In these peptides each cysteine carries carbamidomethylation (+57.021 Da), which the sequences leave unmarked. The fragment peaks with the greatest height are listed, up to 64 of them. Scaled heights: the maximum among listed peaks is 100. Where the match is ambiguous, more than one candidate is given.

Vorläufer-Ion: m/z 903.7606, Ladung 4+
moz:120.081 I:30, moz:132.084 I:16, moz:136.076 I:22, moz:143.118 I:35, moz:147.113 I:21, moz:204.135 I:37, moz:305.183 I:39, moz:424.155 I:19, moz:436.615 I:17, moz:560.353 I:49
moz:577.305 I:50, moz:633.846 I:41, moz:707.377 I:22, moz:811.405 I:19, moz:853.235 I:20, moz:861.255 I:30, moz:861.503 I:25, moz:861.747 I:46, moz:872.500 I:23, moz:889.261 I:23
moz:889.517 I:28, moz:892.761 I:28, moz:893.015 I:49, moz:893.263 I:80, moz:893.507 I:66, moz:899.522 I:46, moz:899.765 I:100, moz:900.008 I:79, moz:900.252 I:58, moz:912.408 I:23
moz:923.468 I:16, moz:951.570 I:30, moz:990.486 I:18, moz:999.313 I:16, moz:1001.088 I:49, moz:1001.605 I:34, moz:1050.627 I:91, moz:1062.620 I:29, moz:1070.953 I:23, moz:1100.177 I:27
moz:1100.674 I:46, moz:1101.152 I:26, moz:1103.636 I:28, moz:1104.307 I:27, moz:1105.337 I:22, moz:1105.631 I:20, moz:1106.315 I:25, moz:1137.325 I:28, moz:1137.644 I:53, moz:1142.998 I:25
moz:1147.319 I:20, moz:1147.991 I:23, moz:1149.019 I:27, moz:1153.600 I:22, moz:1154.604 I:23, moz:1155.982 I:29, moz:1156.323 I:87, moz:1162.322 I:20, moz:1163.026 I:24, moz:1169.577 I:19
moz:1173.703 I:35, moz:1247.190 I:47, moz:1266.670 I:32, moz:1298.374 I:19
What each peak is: y1 +K = 147.113; y2 +G = 204.135; y3 +T = 305.183; y10^2+ = 560.353; y17^2+ = 951.570; y18^2+ +V = 1001.088; y19^2+ +V = 1050.627; y20^2+ +V = 1100.177; y21^2+ +F = 1173.703; y31^3+ = 1147.991; b11 = 1153.600; b11^2+ = 577.305; b12 +I = 1266.670; b12^2+ = 633.846; b13^2+ +F = 707.377; b23^2+ = 1247.190; b32^3+ = 1155.982; y16-18^2+ = 893.015; y16-17^2+ = 893.507; a2 = 143.118; precursor-17^4+ = 899.522; imm F = 120.081; precursor-17^4+ iso1 = 899.765; precursor-17^4+ iso2 = 900.008; precursor-17^4+ iso3 = 900.252; y20^2+ iso1 = 1100.674; b11 iso1 = 1154.604; b32^3+ iso1 = 1156.323
Suggested sequence: AVQEAQRAGIEIFVVVVGRQVNEPHIRVLVTGK - 90%
Modifications: none
Molecular formula: C161H271N49O45
Calculated mass: 3611.0424 Da
Mass error: -8.0 ppm
Intensity explained: 57%
From protein: Collagen alpha-1(VI) chain (COL6A1, P12109)
Location: 958-990
Taxon: Homo sapiens
Precursor neutral mass: 3611.013 Da
Residues the ladder does not order: A1-V2, Q3-E11, V17-E23, P24-V30

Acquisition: Sample species: Homo sapiens. Enzyme used for proteolysis: trypsin. Fragmentation was carried out by HCD.